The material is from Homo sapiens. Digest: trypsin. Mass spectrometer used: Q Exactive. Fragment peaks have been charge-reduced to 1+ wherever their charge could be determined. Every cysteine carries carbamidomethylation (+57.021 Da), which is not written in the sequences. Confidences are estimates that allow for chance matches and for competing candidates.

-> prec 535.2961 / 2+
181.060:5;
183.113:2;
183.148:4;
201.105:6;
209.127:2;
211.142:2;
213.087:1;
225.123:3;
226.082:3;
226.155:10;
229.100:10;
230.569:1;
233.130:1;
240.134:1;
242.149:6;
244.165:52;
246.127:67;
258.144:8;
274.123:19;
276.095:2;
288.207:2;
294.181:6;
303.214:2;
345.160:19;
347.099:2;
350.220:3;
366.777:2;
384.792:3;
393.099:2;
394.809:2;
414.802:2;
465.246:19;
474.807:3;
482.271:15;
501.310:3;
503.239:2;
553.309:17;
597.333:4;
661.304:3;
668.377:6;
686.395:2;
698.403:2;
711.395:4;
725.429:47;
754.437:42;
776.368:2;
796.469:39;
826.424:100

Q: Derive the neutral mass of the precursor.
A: From (m/z − 1.00728) × 2 we get 1068.578 Da.

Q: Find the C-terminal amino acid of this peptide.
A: K, lysine.

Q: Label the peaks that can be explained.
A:
  244.165 y(2) +PK
  725.429 y(6)
  796.469 y(7) +A
  274.123 b(2) +CL
  345.160 b(3) +A
  711.395 b(6) +PIR
  826.424 b(7) +D
  226.155 y(2)-H2O
  246.127 a(2)
  183.148 int. PI-CO
  211.142 int. PI
  213.087 int. DP
  482.271 int. PIRD

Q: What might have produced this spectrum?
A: CLAPIRDPK
Reliability: highly likely

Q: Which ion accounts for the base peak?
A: m/z 826.424: b(7), the first 7 residues (CLAPIRD), charge 1+.